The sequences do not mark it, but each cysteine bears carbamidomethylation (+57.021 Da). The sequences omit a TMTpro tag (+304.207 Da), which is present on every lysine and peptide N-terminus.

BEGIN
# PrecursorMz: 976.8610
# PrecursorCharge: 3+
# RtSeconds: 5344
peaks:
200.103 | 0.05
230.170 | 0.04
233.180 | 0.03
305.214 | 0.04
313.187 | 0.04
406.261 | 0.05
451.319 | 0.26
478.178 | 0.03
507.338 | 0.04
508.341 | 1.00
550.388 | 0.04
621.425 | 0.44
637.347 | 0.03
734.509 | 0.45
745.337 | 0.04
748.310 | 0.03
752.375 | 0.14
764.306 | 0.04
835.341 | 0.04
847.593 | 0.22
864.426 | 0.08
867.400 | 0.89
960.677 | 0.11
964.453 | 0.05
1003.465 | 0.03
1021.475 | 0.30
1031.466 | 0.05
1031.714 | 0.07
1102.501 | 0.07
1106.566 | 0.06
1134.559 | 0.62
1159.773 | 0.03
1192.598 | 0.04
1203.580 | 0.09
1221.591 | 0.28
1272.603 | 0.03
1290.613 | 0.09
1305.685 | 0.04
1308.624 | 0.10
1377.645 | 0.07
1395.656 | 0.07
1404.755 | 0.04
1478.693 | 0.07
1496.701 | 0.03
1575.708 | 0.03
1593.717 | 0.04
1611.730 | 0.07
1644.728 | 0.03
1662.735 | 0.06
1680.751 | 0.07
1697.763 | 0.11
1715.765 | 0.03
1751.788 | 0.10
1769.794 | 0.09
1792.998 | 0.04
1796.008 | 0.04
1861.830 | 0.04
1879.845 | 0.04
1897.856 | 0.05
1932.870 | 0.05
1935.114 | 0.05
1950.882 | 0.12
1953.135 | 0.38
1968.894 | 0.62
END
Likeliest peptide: TSGSDDPGLSSSTDSAQALILLGK
ID confidence: secure
Chemical formula: C112[13C]14H212N28[15N]4O46; Calculated monoisotopic mass: 2927.5585 Da; Precursor error: +0.9 ppm; Share of listed intensity explained: 82%; Cleavages seen: 20 of 23; Order taken from the database: S2-S4, S15-A16
Peaks accounted for: {"y1": 451.319, "y2": 508.341, "y3": 621.425, "y4": 734.509, "y5": 847.593, "y6": 960.677, "y7": 1031.714, "y8": 1159.773, "b1": 406.261, "b4": 637.347, "b5": 752.375, "b6": 867.400, "b7": 964.453, "b8": 1021.475, "b9": 1134.559, "b10": 1221.591, "b11": 1308.624, "b12": 1395.656, "b13": 1496.701, "b14": 1611.730, "b16": 1769.794, "b17": 1897.856, "b18": 1968.894, "b8-H2O": 1003.465, "b10-H2O": 1203.580, "b11-H2O": 1290.613, "b12-H2O": 1377.645, "b13-H2O": 1478.693, "b14-H2O": 1593.717, "b15-H2O": 1680.751, "b16-H2O": 1751.788, "b17-H2O": 1879.845, "b18-H2O": 1950.882, "a9": 1106.566, "int(AQ)": 200.103, "int(QAL)": 313.187, "tag ion": 305.214}

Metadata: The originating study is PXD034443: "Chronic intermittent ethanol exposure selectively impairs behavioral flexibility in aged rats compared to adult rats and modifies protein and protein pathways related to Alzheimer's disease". Organism(s): Rattus norvegicus. Sample conditions: material: hippocampus; time: aged (70 weeks old at start); tmt mix: ethanol gavage and water gavage rats; fraction: 2. The sample was digested using trypsin. Measurements were performed with Q Exactive HF as the instrument.